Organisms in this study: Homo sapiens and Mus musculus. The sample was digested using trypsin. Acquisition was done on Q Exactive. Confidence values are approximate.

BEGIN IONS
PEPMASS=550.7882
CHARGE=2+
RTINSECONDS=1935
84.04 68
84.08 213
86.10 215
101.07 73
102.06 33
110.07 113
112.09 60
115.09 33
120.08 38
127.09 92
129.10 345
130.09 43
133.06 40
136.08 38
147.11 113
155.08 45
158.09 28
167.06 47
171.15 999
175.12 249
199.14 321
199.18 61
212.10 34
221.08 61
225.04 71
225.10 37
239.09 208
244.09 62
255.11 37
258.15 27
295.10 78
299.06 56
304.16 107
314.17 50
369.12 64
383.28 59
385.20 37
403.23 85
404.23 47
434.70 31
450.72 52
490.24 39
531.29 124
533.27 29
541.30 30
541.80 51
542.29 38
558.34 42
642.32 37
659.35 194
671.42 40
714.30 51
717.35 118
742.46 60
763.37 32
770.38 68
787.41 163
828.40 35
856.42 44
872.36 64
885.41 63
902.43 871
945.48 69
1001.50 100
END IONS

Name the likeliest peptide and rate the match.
{"VVDQQQVER": "firm"}

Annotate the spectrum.
84.04 is imm E-H2O | 101.07 is imm Q | 102.06 is imm E | 112.09 is imm R-NH3 | 158.09 is y1-NH3 | 171.15 is a2 | 175.12 is y1 | 199.14 is b2 | 244.09 is internal DQ | 304.16 is y2 | 314.17 is b3 | 385.20 is y6-H2O^2+ | 403.23 is y3 | 531.29 is y4 | 642.32 is y5-NH3 | 659.35 is y5 | 770.38 is y6-NH3 | 787.41 is y6 | 885.41 is y7-NH3 | 902.43 is y7 | 1001.50 is y8

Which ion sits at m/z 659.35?
The signal at m/z 659.35 corresponds to y5, namely the last 5 residues (QQVER), charge 1+.

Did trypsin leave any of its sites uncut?
None.

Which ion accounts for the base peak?
Identity of m/z 171.15: a2 - the first 2 residues (VV), charge 1+, minus CO.